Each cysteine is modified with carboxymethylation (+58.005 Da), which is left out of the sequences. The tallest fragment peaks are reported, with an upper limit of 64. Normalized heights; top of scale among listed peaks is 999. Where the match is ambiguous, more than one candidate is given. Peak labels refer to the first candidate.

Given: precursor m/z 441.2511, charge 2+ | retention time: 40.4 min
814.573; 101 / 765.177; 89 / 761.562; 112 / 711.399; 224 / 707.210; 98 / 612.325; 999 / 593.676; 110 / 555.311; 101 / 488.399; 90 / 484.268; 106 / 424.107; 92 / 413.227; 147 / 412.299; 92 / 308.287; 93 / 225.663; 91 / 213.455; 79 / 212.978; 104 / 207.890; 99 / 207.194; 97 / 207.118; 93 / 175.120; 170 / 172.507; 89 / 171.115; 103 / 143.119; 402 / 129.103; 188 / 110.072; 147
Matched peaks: [(175.120, "y1 +R"), (413.227, "y3 +HT"), (484.268, "y4 +A"), (555.311, "y5 +A"), (612.325, "y6 +G"), (711.399, "y7 +V"), (171.115, "b2 +GL"), (143.119, "a2"), (110.072, "imm H")]
Best hit: GLVGAAHTR, probability 0.99
Explained intensity: 58%
Bond coverage: 6 of 8
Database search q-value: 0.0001
Protein: Tubby-related protein 3 (TULP3, O75386)
Residues: 292-300
Residues whose order the peaks leave open: G1-L2, H7-T8

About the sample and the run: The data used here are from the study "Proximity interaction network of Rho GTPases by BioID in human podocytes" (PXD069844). organism=Homo sapiens. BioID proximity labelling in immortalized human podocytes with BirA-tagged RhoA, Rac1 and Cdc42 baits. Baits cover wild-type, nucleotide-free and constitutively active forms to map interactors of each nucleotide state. The sample: material: immortalized podocytes, streptavidin pulldown; treatment: BioID bait Cdc42; genotype: nucleotide-free mutant. Digestion of the proteins employed trypsin. Instrument of acquisition: Orbitrap Fusion.